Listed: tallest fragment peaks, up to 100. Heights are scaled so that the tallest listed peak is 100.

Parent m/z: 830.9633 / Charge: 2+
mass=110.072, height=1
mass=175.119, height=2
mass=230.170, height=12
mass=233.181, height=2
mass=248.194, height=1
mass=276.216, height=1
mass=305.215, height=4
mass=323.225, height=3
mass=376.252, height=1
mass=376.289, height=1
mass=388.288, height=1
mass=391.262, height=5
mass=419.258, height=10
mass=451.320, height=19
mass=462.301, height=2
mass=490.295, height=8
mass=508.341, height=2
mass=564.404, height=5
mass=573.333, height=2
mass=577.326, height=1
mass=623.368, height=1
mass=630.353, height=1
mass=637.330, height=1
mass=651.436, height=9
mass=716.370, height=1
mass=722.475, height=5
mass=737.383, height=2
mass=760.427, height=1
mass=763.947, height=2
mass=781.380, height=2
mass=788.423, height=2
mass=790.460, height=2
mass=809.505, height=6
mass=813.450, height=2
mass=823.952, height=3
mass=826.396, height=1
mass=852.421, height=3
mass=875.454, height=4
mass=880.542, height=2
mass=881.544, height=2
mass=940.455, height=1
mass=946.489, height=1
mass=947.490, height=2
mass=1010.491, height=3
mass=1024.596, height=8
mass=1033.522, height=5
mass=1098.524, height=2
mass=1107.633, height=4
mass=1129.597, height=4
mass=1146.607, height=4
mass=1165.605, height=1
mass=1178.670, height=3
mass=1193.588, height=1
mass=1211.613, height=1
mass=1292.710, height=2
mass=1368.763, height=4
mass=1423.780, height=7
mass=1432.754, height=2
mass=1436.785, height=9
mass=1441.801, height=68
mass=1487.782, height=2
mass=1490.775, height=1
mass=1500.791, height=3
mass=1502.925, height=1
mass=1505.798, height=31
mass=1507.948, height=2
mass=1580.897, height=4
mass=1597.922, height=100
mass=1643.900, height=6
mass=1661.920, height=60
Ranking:
1) (tmtpro)-NAM(ox)GSASASIK(tmtpro) (99%)
Modifications: a TMTpro tag on the N-terminus, oxidation on M3 and a TMTpro tag on K11
Calculated monoisotopic mass: 1659.9111 Da
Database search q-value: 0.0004
Protein match: Titin (TTN, A0A9F5I8Y1)
Protein's organism: Python bivittatus
Precursor neutral mass: 1659.912 Da
Order not fixed by the main ion series: G4-S5
Assigned peaks:
451.320: y1+
564.404: y2+
651.436: y3+
722.475: y4+
809.505: y5+
880.542: y6+
1024.596: y8+
419.258: b1+
490.295: b2+
637.330: b3+
781.380: b5+
852.421: b6+
1010.491: b8+
1107.633: y9-CH4SO+
1178.670: y10-CH4SO+
573.333: b3-CH4SO+
630.353: b4-CH4SO+
788.423: b6-CH4SO+
875.454: b7-CH4SO+
946.489: b8-CH4SO+
1033.522: b9-CH4SO+
1146.607: b10-CH4SO+
1193.588: b10-NH3+
391.262: a1+
462.301: a2+
305.215: tag ion

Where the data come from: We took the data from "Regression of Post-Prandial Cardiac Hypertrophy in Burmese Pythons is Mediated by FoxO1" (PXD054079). Taxon: Python bivittatus. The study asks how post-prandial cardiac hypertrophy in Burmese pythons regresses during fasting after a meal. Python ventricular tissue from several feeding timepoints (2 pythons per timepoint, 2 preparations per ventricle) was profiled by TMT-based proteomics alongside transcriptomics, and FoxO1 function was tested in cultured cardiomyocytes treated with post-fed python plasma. Sample details: material: heart ventricle tissue; mixed: pooled feeding timepoints (TMT multiplex). The proteins had been digested by trypsin. Analysis was carried out on Q Exactive HF-X. Where isotope peaks gave a fragment's charge, it was converted to its singly charged m/z.